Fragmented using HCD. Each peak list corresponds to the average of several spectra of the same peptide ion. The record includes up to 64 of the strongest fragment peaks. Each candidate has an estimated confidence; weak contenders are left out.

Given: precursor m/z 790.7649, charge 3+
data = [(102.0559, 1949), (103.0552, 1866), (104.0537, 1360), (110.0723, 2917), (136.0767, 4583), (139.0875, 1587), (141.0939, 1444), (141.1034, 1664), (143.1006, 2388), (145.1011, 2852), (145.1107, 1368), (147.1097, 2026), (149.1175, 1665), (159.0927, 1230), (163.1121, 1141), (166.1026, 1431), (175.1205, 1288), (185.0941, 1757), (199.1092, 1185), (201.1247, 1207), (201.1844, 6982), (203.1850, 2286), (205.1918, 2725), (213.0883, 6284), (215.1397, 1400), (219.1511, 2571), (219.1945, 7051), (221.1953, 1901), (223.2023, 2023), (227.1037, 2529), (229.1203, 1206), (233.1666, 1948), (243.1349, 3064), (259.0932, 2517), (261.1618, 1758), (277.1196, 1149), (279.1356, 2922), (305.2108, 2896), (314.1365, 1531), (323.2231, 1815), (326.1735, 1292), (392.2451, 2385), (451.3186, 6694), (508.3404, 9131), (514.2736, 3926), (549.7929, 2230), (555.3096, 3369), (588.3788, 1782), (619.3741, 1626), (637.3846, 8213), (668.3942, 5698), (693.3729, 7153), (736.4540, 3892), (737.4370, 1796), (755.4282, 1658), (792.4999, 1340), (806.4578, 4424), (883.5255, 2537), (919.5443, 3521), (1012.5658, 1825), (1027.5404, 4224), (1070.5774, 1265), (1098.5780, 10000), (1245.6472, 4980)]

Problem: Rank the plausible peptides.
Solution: [iTRAQ8plex]-SYISTGGGAFLEFVEGK[iTRAQ8plex] 99%

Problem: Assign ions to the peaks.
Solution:
ion	m/z
b9	1098.5780
y2	508.3404
y3	637.3846
y1	451.3186
b3	668.3942
b10	1245.6472
immonium Y	136.0767
b8	1027.5404
y4	736.4540
b2	555.3096
whole tag	305.2108
y5	883.5255
b1	392.2451
immonium E	102.0559
y6	1012.5658
b4	755.4282
y3-H2O	619.3741
a9	1070.5774

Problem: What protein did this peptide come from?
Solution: Phosphoglycerate kinase (pgk, P0A799), residues 357 to 373.

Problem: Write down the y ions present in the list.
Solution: y1, y2, y3, y4, y5 and y6.

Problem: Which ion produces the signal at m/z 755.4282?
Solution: The peak at m/z 755.4282 is the ion b4, which here means the first 4 residues (SYIS), charge 1+.